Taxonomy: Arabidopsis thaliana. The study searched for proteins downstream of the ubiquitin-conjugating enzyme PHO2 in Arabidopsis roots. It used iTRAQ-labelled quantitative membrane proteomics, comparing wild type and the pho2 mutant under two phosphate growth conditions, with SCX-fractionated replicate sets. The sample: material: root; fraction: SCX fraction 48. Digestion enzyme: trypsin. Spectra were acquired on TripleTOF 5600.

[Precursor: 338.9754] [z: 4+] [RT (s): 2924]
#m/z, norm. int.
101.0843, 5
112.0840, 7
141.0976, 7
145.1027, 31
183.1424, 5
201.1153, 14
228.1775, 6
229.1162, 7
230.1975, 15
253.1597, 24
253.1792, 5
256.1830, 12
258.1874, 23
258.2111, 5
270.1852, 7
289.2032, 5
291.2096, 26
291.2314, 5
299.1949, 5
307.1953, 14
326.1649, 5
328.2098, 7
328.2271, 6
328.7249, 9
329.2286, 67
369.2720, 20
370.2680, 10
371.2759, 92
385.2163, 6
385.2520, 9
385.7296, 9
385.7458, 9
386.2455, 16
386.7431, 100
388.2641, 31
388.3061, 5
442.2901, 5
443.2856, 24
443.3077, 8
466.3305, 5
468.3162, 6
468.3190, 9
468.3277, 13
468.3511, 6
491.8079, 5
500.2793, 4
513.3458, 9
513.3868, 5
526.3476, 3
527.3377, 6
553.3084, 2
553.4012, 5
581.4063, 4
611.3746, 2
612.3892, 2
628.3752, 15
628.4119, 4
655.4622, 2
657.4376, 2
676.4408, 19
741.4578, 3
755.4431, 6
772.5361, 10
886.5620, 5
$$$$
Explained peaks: 291.21 [y1] | 388.26 [y2] | 329.23 [y4²⁺] | 386.74 [y5²⁺] | 443.29 [y6²⁺] | 491.81 [y7²⁺] | 328.21 [y7³⁺] | 371.28 [b2] | 468.33 [b3] | 581.41 [b4] | 527.34 [y3-NH3] | 755.44 [y5-NH3] | 230.20 [a1] | 229.12 [int. LD] | 385.22 [int. DLR]
Call: [+144.1021]-LLPLDLRPK[+144.1021]
How sure: near certain
Not ruled out: nothing close
Modified residues: an iTRAQ 4-plex tag on the N-terminus and an iTRAQ 4-plex tag on K9; Intensity explained: 50%; Cleavages seen: 6 of 8; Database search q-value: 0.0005; Observed mass: 1351.872 Da